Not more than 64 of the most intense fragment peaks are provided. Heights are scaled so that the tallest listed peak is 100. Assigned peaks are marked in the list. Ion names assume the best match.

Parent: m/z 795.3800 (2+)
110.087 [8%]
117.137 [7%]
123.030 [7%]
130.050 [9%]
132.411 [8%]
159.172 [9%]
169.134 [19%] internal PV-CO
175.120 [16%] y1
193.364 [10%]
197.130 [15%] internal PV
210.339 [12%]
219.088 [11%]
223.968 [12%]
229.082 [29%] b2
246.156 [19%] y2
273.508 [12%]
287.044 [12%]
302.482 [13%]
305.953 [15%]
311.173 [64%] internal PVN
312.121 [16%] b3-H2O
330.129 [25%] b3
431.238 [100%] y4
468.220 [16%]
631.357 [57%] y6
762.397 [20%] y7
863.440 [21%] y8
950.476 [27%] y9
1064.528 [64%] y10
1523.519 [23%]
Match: [Acetyl]-GETPVNSTMSIGQAR
Estimated confidence: 0.90
Modifications: acetylation on the N-terminus | Mass error: -3.8 ppm | Cleavages seen: 10 of 14 | Source protein: Guanine nucleotide-binding protein G(I)/G(S)/G(O) subunit gamma-3 (GNG3, P63215) | Protein's organism: Homo sapiens | Stretches of unproven order: G1-E2, P4-V5, S10-I11, G12-Q13

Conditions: Sample origin: Homo sapiens. Protease for the digest: trypsin. Fragmentation used: HCD.